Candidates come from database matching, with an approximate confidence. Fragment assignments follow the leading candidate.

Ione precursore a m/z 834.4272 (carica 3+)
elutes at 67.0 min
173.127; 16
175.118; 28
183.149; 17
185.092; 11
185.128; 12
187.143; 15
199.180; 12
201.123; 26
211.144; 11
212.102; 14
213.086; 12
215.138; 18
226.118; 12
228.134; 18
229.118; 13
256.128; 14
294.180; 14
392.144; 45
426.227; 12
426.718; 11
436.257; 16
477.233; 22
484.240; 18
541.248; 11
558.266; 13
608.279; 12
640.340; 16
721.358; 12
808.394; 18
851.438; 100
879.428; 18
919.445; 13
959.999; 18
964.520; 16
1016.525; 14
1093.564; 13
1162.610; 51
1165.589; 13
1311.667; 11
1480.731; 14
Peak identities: 183.149 a2, 211.144 b2, 256.128 int PGT, 294.180 y2, 426.227 y8++, 436.257 y4, 558.266 int PNGFAA, 640.340 y6, 851.438 y8, 964.520 y9, 1093.564 y10, 1311.667 y12
Putative IDs:
1. LPGTID(+57.02)YSGKTFAEIPNGFAAFK	unlikely
2. (+57.02)-LPGTIDYSGKTFAEIPNGFAAFK	unlikely
The fragments leave the site open.
Neutral mass: 2500.260 Da

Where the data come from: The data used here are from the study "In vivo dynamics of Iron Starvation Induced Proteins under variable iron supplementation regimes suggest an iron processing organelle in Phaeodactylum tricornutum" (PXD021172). Source organism: Phaeodactylum tricornutum. Cells grown in Mf medium, then 3 days iron-deficient ± 1 µM Ga(III)-DFCH; sonication with digitonin, acetone precipitation, trypsin digestion, ZipTip desalting; nanoLC C18 50 cm, 2 h gradient, Q Exactive Plus, HCD Top20 DDA. Sample details: material: cells. Protease: trypsin. Recorded on Q Exactive Plus.